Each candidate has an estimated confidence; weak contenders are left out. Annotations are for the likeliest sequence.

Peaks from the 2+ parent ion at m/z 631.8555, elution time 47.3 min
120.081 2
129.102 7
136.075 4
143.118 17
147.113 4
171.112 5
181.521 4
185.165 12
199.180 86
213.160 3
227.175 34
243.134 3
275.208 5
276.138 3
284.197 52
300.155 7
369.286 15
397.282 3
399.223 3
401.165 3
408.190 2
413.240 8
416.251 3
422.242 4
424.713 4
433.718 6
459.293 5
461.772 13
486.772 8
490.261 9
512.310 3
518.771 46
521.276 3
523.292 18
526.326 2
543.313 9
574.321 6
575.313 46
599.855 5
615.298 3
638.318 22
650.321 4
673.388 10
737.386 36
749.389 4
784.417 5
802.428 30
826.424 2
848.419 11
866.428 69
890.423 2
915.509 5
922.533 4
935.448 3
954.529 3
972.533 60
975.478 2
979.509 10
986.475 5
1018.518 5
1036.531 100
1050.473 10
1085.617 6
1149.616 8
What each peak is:
  1036.531 y9
  199.180 a2
  866.428 y7
  972.533 y9-CH4SO
  284.197 b3
  518.771 y9(2+)
  575.313 y10(2+)
  737.386 y6
  227.175 b2
  802.428 y7-CH4SO
  638.318 y5
  523.292 y4
  143.118 int(LG-CO)
  369.286 a4
  848.419 y7-H2O
  673.388 y6-CH4SO
  979.509 y8
  490.261 y8(2+)
  543.313 y10-CH4SO(2+)
  1149.616 y10
  486.772 y9-CH4SO(2+)
  413.240 int(LGIE)
  129.102 y1-H2O
  300.155 int(GIE)
  1085.617 y10-CH4SO
  433.718 y7(2+)
  574.321 y5-CH4SO
  1018.518 y9-H2O
  915.509 y8-CH4SO
  459.293 y4-CH4SO
  599.855 precursor-CH4SO(2+)
  171.112 int(LG)
  275.208 y2
  147.113 y1
  424.713 y7-H2O(2+)
  422.242 y3
  276.138 int(M[Oxidation]K)
  399.223 int(GIEV)
  397.282 b4
  243.134 int(IE)
  526.326 b5
Best hit: ILGIEVDTM[Oxidation]KK (0.99)
Mods: oxidation on M9
Chemical formula: C55H99N13O18S
Precursor mass error: +1.0 ppm
Bond coverage: 10 of 10
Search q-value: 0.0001
From protein: ADP,ATP carrier protein (KIW84_077087, A0A9D4W1I7)
Species: Pisum sativum
Measured neutral mass: 1261.696 Da
Likely interfering peptide: VLDDAVELM[Oxidation]NK, charge 2, m/z 631.82; its peaks: b2 213.160, y3 408.190, y4 521.276, y5 650.321, y6 749.389, y8 935.448, y9 1050.473

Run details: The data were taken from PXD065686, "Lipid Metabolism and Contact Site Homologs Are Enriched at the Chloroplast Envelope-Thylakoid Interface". The biological source of the sample is Lathyrus oleraceus. Sample conditions: material: chloroplast membrane fraction; extract: sucrose gradient membrane fraction, in-gel tryptic digest. Peptides were produced with trypsin as the protease. Measurements were performed with Orbitrap Eclipse as the instrument.